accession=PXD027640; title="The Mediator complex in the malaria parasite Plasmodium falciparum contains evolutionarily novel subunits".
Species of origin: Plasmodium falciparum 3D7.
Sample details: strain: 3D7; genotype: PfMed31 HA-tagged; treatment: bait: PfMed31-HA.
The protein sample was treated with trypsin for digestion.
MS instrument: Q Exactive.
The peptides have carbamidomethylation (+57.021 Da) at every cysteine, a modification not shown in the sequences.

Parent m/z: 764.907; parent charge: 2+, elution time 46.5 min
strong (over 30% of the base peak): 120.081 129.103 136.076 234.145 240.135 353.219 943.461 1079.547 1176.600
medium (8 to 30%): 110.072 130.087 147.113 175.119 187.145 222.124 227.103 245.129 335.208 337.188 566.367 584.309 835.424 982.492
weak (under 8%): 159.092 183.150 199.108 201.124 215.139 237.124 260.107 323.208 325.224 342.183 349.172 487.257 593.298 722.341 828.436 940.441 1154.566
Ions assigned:
147.113  y1 +K
234.145  y2 +S
349.172  y3 +D
593.298  y5 +ML
722.341  y6 +E
835.424  y7 +L
982.492  y8 +F
1079.547  y9 +P
1176.600  y10 +P
240.135  b2 +(pyro)-QK
353.219  b3 +I
129.103  y1-H2O
130.087  y1-NH3
222.124  b2-H2O
335.208  b3-H2O
325.224  a3
245.129  internal-PF
342.183  internal-PPF
487.257  internal-PFLE
584.309  internal-PPFLE
120.081  F immonium
Proposed sequence: (pyro)-QKIPPFLEMLDSK
Confidence: secure, 99%
Elemental formula: C71H113N15O20S
Share of listed intensity explained: 71%
Backbone bonds with an ion: 10 of 12
Protein: RNA helicase (PF3D7_0527900, A0A5K1K8X8)
Species: Plasmodium falciparum
Residues whose order the peaks leave open: Q1-K2, M9-L10